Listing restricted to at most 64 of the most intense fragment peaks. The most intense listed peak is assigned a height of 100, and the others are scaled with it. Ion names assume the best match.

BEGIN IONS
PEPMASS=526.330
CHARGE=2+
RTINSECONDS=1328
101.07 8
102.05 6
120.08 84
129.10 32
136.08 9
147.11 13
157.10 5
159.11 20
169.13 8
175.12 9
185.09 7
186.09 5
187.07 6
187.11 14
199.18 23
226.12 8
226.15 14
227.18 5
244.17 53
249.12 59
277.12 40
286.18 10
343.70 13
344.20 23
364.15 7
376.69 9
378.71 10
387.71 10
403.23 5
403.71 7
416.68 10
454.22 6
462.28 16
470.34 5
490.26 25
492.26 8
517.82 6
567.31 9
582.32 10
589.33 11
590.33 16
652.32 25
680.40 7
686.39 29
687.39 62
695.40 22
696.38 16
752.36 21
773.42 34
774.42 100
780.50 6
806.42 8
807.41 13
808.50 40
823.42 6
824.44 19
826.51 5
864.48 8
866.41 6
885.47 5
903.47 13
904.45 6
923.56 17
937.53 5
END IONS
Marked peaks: 147.11 y1 +K | 244.17 y2 +P | 470.34 y4 +IL | 826.51 y7 +QID | 923.56 y8 +P | 462.28 y8^2+ | 226.15 b2 +KP | 582.32 b5 +QID | 695.40 b6 +I | 808.50 b7 +L | 129.10 y1-H2O | 780.50 a7 | 517.82 p-NH3^2+ | 101.07 imm. Q
Suggested sequence: KPQIDILPK, confident, 99%
Modifications: none | Calculated monoisotopic mass: 1050.6437 Da | Matched intensity: 22% | Bond coverage: 6 of 8 | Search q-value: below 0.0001 | Protein: Patched family protein (Celly_1834, F0RC23) | Protein positions: 782-790 | Measured neutral mass: 1050.645 Da

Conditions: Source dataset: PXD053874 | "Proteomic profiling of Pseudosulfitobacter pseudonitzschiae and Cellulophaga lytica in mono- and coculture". The study's record names Cellulophaga lytica and Pseudosulfitobacter pseudonitzschiae. Recorded for this sample: material: cells from agar colonies; medium: RMAR agar (1.2% agar). For digestion, trypsin was used. Data were collected with HCD fragmentation on Orbitrap Exploris 480.